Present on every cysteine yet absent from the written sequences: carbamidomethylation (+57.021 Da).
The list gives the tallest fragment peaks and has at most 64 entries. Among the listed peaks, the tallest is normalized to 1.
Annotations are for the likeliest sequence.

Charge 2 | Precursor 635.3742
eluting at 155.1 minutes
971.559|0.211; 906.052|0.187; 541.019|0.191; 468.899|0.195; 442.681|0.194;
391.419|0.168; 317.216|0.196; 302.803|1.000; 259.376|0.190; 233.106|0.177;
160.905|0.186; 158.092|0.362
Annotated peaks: y3 at 317.216 | y9 at 971.559 | a2 at 158.092
Putative IDs:
1) NALAELIIDGIK (60%)
Precursor neutral mass: 1268.734 Da

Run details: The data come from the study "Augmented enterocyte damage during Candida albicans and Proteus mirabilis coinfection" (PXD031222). The study covers Candida albicans and Proteus mirabilis HI4320. Enzyme: trypsin. These spectra were measured on Q Exactive HF.